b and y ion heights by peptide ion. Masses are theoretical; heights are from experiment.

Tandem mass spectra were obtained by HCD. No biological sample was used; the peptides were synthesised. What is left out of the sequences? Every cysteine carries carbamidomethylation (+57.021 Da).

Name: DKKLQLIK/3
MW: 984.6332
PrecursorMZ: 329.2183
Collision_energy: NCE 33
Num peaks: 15
147.113 100 y1
187.144 3 y3^2
244.129 12 b2
260.197 41 y2
307.187 2 b5^2
371.763 13 y6^2
372.224 3 b3
373.281 20 y3
435.810 14 y7^2
485.308 12 b4
501.340 6 y4
613.367 5 b5
614.424 14 y5
726.451 5 b6
742.519 9 y6

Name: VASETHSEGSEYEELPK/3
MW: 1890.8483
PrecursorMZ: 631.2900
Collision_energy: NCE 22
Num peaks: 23
171.113 27 b2
244.166 5 y2
258.145 1 b3
357.250 1 y3
389.703 2 y6^2
421.188 1 b8^2
486.292 2 y4
493.215 2 b10^2
557.736 3 b11^2
615.335 4 y5
625.294 42 b6
639.268 1 b12^2
702.818 1 y12^2
703.789 1 b13^2
753.341 5 y13^2
768.310 2 b14^2
778.398 7 y6
817.863 4 y14^2
861.379 100 y15^2
896.897 36 y16^2
907.441 2 y7
1051.494 2 y9
1114.465 2 b11

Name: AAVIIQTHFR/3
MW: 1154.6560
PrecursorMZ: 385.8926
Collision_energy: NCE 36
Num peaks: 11
143.081 35 b2
175.119 79 y1
230.127 8 y3^2
242.150 16 b3
322.187 30 y2
401.222 7 y6^2
459.246 25 y3
560.294 73 y4
688.353 100 y5
801.437 75 y6
914.521 8 y7

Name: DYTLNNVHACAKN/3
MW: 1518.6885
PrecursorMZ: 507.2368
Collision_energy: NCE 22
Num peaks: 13
133.061 3 y1
279.098 17 b2
350.663 1 y6^2
380.145 8 b3
400.198 1 y7^2
457.219 3 y8^2
492.223 1 y4
514.241 23 y9^2
514.743 10 b9^2
563.261 2 y5
570.783 33 y10^2
621.306 100 y11^2
700.320 3 y6

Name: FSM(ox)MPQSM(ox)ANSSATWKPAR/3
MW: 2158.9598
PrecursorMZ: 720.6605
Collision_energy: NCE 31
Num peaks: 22
175.119 10 y1
235.108 3 b2
343.209 32 y3
382.143 33 b3
471.304 9 y4
513.184 6 b4
657.383 11 y5
668.327 4 y12^2
711.843 22 y13^2
738.295 2 b6
758.431 8 y6
775.873 7 y14^2
824.399 100 y15^2
829.468 6 y7
889.919 17 y16^2
909.386 3 b16^2
916.500 7 y8
963.437 5 y17^2
1003.532 6 y9
1117.575 7 y10
1188.612 9 y11
1422.679 5 y13

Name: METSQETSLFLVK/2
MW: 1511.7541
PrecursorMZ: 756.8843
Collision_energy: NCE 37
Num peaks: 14
147.113 58 y1
246.181 33 y2
261.090 100 b2
359.265 29 y3
362.138 21 b3
449.170 4 b4
506.334 39 y4
619.418 13 y5
706.450 19 y6
807.497 37 y7
936.540 37 y8
1064.599 13 y9
1151.631 20 y10
1252.678 6 y11

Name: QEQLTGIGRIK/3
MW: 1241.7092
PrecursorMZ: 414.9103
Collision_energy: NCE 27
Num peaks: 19
147.113 8 y1
237.163 6 y4^2
258.108 11 b2
260.197 2 y2
293.705 14 y5^2
322.216 44 y6^2
372.740 76 y7^2
386.167 10 b3
416.298 2 y3
429.282 36 y8^2
473.319 100 y4
493.311 19 y9^2
499.251 4 b4
557.833 6 y10^2
586.404 20 y5
643.425 84 y6
657.320 4 b6
744.473 29 y7
857.557 3 y8

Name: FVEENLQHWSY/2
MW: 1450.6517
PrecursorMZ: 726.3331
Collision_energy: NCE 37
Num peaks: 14
182.081 44 y1
247.144 100 b2
269.113 24 y2
376.187 21 b3
455.193 16 y3
505.229 7 b4
592.251 74 y4
720.310 9 y5
732.356 5 b6
833.394 9 y6
947.437 8 y7
997.474 6 b8
1076.480 8 y8
1205.522 11 y9

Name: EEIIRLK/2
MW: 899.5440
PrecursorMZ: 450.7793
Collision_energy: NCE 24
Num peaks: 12
147.113 29 y1
259.092 76 b2
260.197 12 y2
321.737 47 y5^2
372.177 12 b3
386.258 24 y6^2
416.298 71 y3
529.382 100 y4
641.362 6 b5
642.466 100 y5
754.446 12 b6
771.509 6 y6

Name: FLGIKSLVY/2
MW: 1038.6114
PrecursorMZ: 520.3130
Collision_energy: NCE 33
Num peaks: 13
182.081 100 y1
261.160 35 b2
281.150 13 y2
318.181 23 b3
431.265 9 b4
559.360 5 b5
609.361 17 y5
646.392 15 b6
722.445 3 y6
759.476 45 b7
779.466 52 y7
858.545 25 b8
892.550 9 y8

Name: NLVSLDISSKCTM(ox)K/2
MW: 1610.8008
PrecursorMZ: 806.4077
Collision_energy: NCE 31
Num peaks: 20
147.113 4 y1
228.134 100 b2
294.148 3 y2
327.203 65 b3
395.196 3 y3
414.235 11 b4
543.252 4 y9^2
555.227 14 y4
599.794 9 y10^2
642.346 12 b6
643.310 23 y11^2
683.321 4 y5
692.844 34 y12^2
770.354 12 y6
857.386 40 y7
970.470 26 y8
1085.497 35 y9
1198.581 16 y10
1285.613 62 y11
1384.681 18 y12

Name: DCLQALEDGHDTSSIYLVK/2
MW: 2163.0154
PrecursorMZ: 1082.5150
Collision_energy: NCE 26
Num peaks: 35
147.113 36 y1
246.181 55 y2
276.065 66 b2
359.265 64 y3
389.149 41 b3
517.208 47 b4
522.329 64 y4
570.243 5 b10^2
588.245 100 b5
635.413 4 y5
701.329 56 b6
722.445 10 y6
765.312 22 b14^2
788.896 15 y14^2
809.477 18 y7
821.854 15 b15^2
824.415 34 y15^2
830.371 22 b7
888.444 33 y16^2
903.386 74 b16^2
910.524 29 y8
944.986 44 y17^2
959.928 25 b17^2
1009.462 22 b18^2
1025.001 47 y18^2
1139.479 21 b10
1162.610 21 y10
1219.632 59 y11
1254.505 23 b11
1334.659 67 y12
1355.553 10 b12
1463.701 59 y13
1576.785 29 y14
1642.701 7 b15
1647.822 27 y15

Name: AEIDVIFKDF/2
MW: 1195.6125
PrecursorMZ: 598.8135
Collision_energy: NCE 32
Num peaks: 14
166.086 11 y1
201.087 100 b2
281.113 9 y2
314.171 10 b3
409.208 56 y3
429.198 23 b4
528.266 15 b5
556.277 51 y4
641.350 2 b6
669.361 29 y5
768.429 17 y6
883.456 26 y7
996.540 12 y8
1031.541 3 b9